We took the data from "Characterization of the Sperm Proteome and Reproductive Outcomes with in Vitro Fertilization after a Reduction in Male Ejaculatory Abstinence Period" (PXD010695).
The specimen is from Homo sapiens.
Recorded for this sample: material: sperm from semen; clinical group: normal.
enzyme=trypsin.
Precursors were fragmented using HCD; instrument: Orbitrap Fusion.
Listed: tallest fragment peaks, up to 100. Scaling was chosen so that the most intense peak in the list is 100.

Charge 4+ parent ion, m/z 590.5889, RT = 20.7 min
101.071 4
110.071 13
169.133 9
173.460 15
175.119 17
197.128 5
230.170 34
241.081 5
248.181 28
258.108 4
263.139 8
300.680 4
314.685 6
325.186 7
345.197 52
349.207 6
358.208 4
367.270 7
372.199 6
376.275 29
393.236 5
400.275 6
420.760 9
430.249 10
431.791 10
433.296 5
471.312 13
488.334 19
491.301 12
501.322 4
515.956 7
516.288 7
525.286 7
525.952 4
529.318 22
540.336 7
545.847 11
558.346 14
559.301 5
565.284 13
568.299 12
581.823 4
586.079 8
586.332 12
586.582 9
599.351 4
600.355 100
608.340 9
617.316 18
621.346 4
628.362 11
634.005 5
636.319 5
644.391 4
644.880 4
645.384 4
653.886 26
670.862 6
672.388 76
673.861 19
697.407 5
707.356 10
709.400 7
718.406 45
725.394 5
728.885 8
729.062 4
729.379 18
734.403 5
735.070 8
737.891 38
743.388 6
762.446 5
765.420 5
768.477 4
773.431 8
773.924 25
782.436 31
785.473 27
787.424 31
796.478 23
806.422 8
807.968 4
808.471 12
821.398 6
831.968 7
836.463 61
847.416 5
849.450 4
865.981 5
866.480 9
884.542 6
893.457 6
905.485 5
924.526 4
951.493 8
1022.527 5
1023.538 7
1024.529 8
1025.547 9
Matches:
1. (tmt)-EAVAPVQEESDLEK(tmt)K(tmt) - 99%
Molecular formula: C95[13C]12H178N21[15N]3O34; Theoretical neutral mass: 2358.3251 Da; Precursor mass error: +0.6 ppm; Cleavages seen: 12 of 14; Measured neutral mass: 2358.326 Da; Order not shown by the fragments: E1-A2, E9-S10
Fragment matches: 101.071 is imm Q; 230.170 is whole tag; 325.186 is int. PVQ; 367.270 is y2^2+; 376.275 is y1; 430.249 is b2; 431.791 is y3^2+; 488.334 is y4^2+; 501.322 is a3; 529.318 is b3; 545.847 is y5^2+; 586.332 is precursor-NH3^4+; 586.582 is precursor-NH3^4+ iso1; 600.355 is b4; 644.880 is y7-H2O^2+; 645.384 is y7-H2O^2+ iso1; 653.886 is y7^2+; 697.407 is b5; 709.400 is y8-H2O^2+; 718.406 is y8^2+; 768.477 is a6; 773.431 is y9-H2O^2+; 773.924 is y9-NH3^2+; 782.436 is y9^2+; 796.478 is b6; 831.968 is y10^2+; 924.526 is b7
Apparently also in the isolation window: (tmt)-VAASNIVQMK(tmt)DDHDK(tmt) (4+, m/z 590.33): 400.275 is b2; 471.312 is b3; 491.301 is y2; 558.346 is b4; 628.362 is y3; 672.388 is b5; 743.388 is y4; 785.473 is b6; 884.542 is b7